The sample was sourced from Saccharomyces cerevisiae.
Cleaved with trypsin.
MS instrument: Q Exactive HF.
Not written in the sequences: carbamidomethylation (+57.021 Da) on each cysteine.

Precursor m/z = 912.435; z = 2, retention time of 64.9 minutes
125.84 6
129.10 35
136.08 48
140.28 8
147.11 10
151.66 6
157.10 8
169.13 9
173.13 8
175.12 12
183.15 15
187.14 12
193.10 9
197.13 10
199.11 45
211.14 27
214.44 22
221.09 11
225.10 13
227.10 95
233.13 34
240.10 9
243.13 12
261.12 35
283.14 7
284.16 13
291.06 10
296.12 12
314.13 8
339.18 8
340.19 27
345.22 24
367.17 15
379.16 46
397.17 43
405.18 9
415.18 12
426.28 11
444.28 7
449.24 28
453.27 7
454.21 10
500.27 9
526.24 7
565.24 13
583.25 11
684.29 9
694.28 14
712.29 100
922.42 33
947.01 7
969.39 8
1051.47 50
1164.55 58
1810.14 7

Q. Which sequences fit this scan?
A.
* AASHSEEPLELPESTIN (0.99)

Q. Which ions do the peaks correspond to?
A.
367.17  b4
454.21  b5
583.25  b6
712.29  b7
405.18  b8^2
922.42  b9
1051.47  b10
526.24  b10^2
1164.55  b11
565.24  b6-18
694.28  b7-18
339.18  a4
684.29  a7
296.12  int(PES-18)
314.13  int(PES)
340.19  int(EPL)
415.18  int(PEST)
453.27  int(PLEL)

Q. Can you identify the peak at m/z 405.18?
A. mz=405.18; ion=b8^2; description=the first 8 residues (AASHSEEP), charge 2+